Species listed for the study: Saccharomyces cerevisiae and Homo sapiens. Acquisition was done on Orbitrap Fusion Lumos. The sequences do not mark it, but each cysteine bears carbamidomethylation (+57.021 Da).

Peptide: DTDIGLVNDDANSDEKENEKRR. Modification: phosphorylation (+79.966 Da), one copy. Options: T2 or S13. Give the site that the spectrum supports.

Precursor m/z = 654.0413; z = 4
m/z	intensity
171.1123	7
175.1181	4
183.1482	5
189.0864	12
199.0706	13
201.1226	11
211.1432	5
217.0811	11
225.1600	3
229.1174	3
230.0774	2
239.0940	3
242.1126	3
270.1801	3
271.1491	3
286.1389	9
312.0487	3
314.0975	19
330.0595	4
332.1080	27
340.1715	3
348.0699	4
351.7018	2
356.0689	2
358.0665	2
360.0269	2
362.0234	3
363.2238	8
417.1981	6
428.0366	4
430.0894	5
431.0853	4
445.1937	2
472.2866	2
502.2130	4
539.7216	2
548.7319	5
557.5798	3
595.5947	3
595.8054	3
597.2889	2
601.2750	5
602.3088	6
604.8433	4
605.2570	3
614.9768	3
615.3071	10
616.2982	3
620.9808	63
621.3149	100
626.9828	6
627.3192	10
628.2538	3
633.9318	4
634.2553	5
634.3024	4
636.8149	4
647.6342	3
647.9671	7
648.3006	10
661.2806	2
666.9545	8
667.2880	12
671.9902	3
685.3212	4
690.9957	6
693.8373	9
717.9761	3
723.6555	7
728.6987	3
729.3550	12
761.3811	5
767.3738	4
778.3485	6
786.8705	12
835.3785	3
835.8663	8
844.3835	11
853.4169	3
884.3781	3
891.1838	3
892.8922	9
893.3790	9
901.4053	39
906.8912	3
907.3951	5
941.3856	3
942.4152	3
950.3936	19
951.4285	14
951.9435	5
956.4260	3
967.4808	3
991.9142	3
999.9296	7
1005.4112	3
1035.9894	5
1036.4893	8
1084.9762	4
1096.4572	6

A fit to b2 at 217.0811, b3 at 332.1080 and y15²⁺ at 950.3936 is obtained with S13 and not with T2. The modification lies on S13, hence DTDIGLVNDDANS(ph)DEKENEKRR.

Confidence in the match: almost certain, 99%
Marked peaks: 175.1181 = y1, 189.0864 = a2, 199.0706 = b2-H2O, 217.0811 = b2, 270.1801 = int GLV, 286.1389 = int DIG, 314.0975 = b3-H2O, 332.1080 = b3, 351.7018 = y5²⁺, 417.1981 = a4, 445.1937 = b4, 502.2130 = b5, 557.5798 = y13³⁺, 597.2889 = b6-H2O, 602.3088 = y9²⁺, 615.3071 = b6, 633.9318 = y15³⁺, 634.2553 = y15³⁺ M+1, 636.8149 = y10-H3PO4²⁺, 666.9545 = y16³⁺, 667.2880 = y16³⁺ M+1, 693.8373 = y11-H3PO4²⁺, 723.6555 = y18³⁺, 729.3550 = y12-H3PO4²⁺, 778.3485 = y12²⁺, 786.8705 = y13-H3PO4²⁺, 835.8663 = y13²⁺, 844.3835 = y14-H3PO4²⁺, 884.3781 = y14-H2O²⁺, 893.3790 = y14²⁺, 901.4053 = y15-H3PO4²⁺, 907.3951 = b17-H3PO4²⁺, 941.3856 = y15-H2O²⁺, 950.3936 = y15²⁺, 999.9296 = y16²⁺, 1035.9894 = y18-H3PO4²⁺, 1036.4893 = y18-H3PO4²⁺ M+1, 1084.9762 = y18²⁺